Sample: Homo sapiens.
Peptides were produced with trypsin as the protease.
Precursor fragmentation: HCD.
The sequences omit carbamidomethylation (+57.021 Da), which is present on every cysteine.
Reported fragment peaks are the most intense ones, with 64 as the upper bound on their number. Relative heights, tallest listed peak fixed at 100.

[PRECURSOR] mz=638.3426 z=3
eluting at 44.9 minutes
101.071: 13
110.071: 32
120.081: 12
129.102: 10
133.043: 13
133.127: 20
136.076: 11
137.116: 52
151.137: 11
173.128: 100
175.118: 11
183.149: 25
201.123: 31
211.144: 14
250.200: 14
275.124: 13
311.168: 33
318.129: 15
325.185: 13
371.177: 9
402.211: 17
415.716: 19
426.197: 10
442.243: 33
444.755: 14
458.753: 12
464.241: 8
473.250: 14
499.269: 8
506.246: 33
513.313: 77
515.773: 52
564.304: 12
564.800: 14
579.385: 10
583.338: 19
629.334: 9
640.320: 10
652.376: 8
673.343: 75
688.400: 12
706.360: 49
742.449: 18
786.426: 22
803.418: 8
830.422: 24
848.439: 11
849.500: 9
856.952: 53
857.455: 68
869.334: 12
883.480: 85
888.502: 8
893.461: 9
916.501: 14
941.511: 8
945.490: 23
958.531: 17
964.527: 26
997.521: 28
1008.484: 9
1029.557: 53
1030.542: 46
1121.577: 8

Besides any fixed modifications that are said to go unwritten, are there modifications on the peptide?
None.

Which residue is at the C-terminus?
Arginine, R.

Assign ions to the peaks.
175.12: y1 +R, 513.31: y5, 673.34: y6 +C, 786.43: y7 +L, 883.48: y8 +P, 442.24: y8^2+, 997.52: y9 +N, 499.27: y9^2+, 856.95: y15^2+, 201.12: b2 +TV, 706.36: b6, 803.42: b7 +P, 402.21: b7^2+, 916.50: b8 +L, 458.75: b8^2+, 1030.54: b9 +N, 515.77: b9^2+, 564.30: b10^2+ +P, 848.44: y15-17^2+, 173.13: a2, 888.50: a8, 183.15: internal-PL-28, 211.14: internal-PL, 325.19: internal-PLN, 371.18: internal-PLC, 506.25: internal-PRHD, 110.07: H immonium, 133.04: C(cam) immonium, 857.46: y15^2+ isotope

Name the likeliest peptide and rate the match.
TVPRHDPLNPLCPGAIR - 99%